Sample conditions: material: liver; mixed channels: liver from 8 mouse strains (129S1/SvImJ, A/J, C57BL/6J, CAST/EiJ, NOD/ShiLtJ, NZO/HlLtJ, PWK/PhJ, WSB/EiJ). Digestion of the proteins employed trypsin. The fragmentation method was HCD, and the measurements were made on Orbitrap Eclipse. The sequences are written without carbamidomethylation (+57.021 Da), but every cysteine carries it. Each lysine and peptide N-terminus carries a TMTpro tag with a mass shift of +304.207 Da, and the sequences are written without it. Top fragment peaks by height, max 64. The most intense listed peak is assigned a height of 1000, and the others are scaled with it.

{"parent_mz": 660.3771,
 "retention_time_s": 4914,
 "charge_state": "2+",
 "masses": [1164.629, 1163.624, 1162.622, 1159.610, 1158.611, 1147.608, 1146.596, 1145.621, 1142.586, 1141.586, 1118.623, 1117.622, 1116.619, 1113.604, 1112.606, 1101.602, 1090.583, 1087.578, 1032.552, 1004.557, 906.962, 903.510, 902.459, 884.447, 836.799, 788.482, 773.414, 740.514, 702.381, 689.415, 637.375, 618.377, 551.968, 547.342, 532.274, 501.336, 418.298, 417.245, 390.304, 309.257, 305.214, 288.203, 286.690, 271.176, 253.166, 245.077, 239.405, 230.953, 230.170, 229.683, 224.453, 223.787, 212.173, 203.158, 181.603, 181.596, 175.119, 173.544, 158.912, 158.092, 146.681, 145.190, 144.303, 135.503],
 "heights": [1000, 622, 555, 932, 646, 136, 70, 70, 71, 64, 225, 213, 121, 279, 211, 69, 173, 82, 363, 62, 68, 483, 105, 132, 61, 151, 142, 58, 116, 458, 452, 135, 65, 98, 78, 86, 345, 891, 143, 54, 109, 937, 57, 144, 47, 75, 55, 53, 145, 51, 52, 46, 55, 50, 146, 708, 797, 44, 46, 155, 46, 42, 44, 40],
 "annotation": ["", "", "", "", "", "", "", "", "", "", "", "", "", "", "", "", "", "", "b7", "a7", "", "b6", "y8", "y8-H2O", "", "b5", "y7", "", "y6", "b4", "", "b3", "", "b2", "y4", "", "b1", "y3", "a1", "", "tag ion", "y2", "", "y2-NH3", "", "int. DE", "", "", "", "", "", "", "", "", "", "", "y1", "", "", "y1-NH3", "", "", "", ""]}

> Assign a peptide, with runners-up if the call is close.
LT[Formyl]AAVDELR
Confidence in the match: 90%
Not ruled out: none close

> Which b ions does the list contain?
b1, b2, b3, b4, b5, b6 and b7.

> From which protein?
Peroxisomal trans-2-enoyl-CoA reductase (Pecr, Q99MZ7), residues 55 to 63.

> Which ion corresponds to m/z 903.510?
You are looking at b6 at m/z 903.510, which corresponds to the first 6 residues (LTAAVD), charge 1+.

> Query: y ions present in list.
y1, y2, y3, y4, y6, y7 and y8.